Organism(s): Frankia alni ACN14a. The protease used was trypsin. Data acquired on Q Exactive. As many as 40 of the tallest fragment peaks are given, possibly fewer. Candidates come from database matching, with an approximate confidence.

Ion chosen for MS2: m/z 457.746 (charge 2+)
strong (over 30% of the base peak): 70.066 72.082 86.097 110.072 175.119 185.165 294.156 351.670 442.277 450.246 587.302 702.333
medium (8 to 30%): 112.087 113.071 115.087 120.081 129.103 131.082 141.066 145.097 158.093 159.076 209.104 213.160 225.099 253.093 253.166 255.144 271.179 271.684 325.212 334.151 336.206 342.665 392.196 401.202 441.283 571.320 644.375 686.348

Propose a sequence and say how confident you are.
LVDHGAFR (prob. 0.99)

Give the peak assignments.
V immonium 72.082
L/I immonium 86.097
H immonium 110.072
R-NH3 immonium 112.087
F immonium 120.081
y1-NH3 158.093
y1 175.119
a2 185.165
b2 213.160
internal-DH-CO 225.099
internal-DH 253.093
y5(2+) 294.156
y6-H2O(2+) 342.665
y6(2+) 351.670
y7-H2O(2+) 392.196
y7(2+) 401.202
y4 450.246
y5 587.302
y6 702.333

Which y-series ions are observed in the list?
y1, y4, y5, y6 and y7.

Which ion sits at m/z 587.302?
m/z 587.302 is due to y5, that is, the last 5 residues (HGAFR), charge 1+.

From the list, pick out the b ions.
b2.